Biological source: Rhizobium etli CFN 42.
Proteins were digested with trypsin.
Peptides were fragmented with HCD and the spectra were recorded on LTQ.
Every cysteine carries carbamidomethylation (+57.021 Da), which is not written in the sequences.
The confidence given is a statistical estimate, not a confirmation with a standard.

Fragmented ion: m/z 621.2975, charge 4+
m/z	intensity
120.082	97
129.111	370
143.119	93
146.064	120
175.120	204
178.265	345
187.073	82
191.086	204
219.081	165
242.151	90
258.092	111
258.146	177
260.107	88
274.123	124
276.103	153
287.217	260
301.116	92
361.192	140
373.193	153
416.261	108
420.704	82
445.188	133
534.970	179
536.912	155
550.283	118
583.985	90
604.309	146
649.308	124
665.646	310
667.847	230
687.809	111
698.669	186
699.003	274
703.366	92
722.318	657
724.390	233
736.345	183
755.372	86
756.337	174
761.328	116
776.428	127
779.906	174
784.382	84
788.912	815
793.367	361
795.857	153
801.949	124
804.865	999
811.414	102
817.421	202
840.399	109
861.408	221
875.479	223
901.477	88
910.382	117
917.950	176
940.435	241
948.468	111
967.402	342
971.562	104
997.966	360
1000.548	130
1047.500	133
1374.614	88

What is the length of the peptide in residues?
23 residues in total.

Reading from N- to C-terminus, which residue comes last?
Arginine, written R.

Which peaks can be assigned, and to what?
* 175.120 = y1
* 840.399 = y8
* 420.704 = y8^2+
* 1374.614 = y13
* 687.809 = y13^2+
* 756.337 = y14^2+
* 804.865 = y15^2+
* 536.912 = y15^3+
* 861.408 = y16^2+
* 917.950 = y17^2+
* 997.966 = y18^2+
* 665.646 = y18^3+
* 1047.500 = y19^2+
* 698.669 = y19^3+
* 755.372 = y21^3+
* 784.382 = y22^3+
* 219.081 = b2
* 276.103 = b3
* 795.857 = y15-H2O^2+
* 258.092 = b3-H2O
* 191.086 = a2
* 258.146 = int. SGL
* 373.193 = int. LVC
* 699.003 = y19^3+ 13C

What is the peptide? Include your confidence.
MSGLVCLLPHGYEGQGPEHSSAR, 99%